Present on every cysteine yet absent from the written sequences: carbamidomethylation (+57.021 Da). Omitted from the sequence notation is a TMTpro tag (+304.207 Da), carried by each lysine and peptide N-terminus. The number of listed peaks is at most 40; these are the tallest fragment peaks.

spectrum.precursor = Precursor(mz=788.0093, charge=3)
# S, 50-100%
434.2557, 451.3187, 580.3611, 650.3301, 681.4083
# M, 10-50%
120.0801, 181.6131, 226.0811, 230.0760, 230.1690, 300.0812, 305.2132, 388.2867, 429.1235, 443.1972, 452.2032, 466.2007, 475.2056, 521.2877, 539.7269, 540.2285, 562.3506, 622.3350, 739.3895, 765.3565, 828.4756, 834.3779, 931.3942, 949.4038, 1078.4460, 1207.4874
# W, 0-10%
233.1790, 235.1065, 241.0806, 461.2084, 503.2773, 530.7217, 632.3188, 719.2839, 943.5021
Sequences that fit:
- ESEDS(ph)DEENDFTEK (confidence 99%)
PTMs: phosphorylation on S5; Formula: C82[13C]14H147N18[15N]4O44P; Calculated monoisotopic mass: 2361.0030 Da; Intensity explained: 71%; Cleavages seen: 9 of 13; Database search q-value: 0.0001; Protein: WD repeat-containing protein 75 (WDR75, Q8IWA0); Organism: Homo sapiens; Precursor neutral mass: 2361.006 Da
Peak annotations: 451.3187 y1+ | 580.3611 y2+ | 681.4083 y3+ | 828.4756 y4+ | 943.5021 y5+ | 434.2557 b1+ | 521.2877 b2+ | 650.3301 b3+ | 765.3565 b4+ | 562.3506 y2-H2O+ | 503.2773 b2-H2O+ | 632.3188 b3-H2O+ | 834.3779 b5-H3PO4+ | 949.4038 b6-H3PO4+ | 1078.4460 b7-H3PO4+ | 1207.4874 b8-H3PO4+ | 622.3350 a3+ | 230.0760 internal ND | 120.0801 Imm-F | 305.2132 whole tag

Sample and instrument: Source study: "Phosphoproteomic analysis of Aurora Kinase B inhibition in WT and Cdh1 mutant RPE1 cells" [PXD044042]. Sample source (organism): Homo sapiens. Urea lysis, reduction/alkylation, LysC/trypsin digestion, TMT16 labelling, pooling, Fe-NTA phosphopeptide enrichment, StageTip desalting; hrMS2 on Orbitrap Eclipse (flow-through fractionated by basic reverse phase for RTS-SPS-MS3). The sample: strain: RPE1; material: cells; tmt mix: wild type and Cdh1 mutant, barasertib and untreated. The proteins had been digested by trypsin. Peptides were fragmented with HCD and the spectra were recorded on Orbitrap Eclipse.